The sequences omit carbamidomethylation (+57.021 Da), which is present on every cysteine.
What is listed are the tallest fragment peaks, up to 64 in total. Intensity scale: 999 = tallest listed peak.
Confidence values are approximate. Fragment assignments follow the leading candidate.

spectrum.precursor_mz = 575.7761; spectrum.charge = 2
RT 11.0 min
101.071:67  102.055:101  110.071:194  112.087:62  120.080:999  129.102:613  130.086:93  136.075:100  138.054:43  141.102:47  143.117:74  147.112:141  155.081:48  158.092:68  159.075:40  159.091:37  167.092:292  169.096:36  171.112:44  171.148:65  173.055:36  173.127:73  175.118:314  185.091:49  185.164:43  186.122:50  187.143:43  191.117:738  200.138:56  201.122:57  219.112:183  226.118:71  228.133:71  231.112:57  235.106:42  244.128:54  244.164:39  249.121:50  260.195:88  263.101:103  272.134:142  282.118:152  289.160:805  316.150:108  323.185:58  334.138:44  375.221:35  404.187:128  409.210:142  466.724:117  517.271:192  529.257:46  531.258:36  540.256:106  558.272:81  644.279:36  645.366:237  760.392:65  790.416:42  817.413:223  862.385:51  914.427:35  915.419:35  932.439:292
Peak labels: [(175.12, "y1 +R"), (289.16, "y2 +N"), (404.19, "y3 +D"), (517.27, "y4 +L"), (645.37, "y5 +K"), (323.19, "y5^2+"), (760.39, "y6 +D"), (817.41, "y7 +G"), (409.21, "y7^2+"), (932.44, "y8 +D"), (466.72, "y8^2+"), (540.26, "y9^2+ +F"), (219.11, "b2 +AF"), (334.14, "b3 +D"), (862.39, "b8"), (158.09, "y1-NH3"), (272.13, "y2-NH3"), (914.43, "y8-H2O"), (915.42, "y8-NH3"), (191.12, "a2"), (173.06, "DG internal"), (235.11, "FD-CO internal"), (244.13, "DK internal"), (263.10, "FD internal"), (112.09, "R-NH3 immonium"), (120.08, "F immonium")]
Candidate sequences:
* AFDGDKLDNR - 99%
Mods: none; Monoisotopic mass: 1149.5415 Da; Intensity explained: 61%; Backbone bonds with an ion: 9 of 9; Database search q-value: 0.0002; Precursor neutral mass: 1149.538 Da; Order not shown by the fragments: none

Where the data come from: For digestion, trypsin was used. The measurements used Q Exactive HF as the mass spectrometer and HCD for fragmentation.